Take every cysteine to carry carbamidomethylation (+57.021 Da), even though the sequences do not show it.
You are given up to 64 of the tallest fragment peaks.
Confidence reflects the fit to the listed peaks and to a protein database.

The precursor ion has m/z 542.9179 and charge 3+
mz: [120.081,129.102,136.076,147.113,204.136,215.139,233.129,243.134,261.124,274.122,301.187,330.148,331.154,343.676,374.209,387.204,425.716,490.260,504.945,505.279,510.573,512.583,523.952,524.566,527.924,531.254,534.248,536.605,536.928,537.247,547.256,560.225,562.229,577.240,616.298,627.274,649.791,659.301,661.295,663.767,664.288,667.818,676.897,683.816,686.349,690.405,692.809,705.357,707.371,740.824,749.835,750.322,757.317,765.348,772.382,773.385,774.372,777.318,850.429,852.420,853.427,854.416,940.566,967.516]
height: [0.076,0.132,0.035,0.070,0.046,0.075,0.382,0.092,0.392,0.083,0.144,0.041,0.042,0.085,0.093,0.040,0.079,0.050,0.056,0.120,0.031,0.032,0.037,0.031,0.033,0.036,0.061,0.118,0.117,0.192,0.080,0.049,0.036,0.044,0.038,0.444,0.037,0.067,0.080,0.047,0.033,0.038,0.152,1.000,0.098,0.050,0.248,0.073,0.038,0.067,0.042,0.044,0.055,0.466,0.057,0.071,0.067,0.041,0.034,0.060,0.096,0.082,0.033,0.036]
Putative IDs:
- PYICNECGKGFPGK [secure, 99%]
PTMs: only the fixed ones; Elemental formula: C71H107N19O21S2; Monoisotopic mass: 1625.7330 Da; Error: -0.7 ppm; Cleavages seen: 10 of 13; Precursor neutral mass: 1625.732 Da; Order not fixed by the main ion series: N5-E6, G8-K9, G10-F11
Annotated peaks: 147.113 is y1 | 204.136 is y2 | 301.187 is y3 | 505.279 is y5 | 690.405 is y7 | 850.429 is y8 | 425.716 is y8(2+) | 547.256 is y10(2+) | 627.274 is y11(2+) | 683.816 is y12(2+) | 765.348 is y13(2+) | 261.124 is b2 | 374.209 is b3 | 534.248 is b4 | 777.318 is b6 | 740.824 is b13(2+) | 129.102 is y1-H2O | 233.129 is a2 | 537.247 is prec-NH3(3+) | 274.122 is internal IC | 120.081 is imm. F | 136.076 is imm. Y

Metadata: Experimental condition: run type: standard. Ions fragmented via HCD. The peptides are synthetic standards.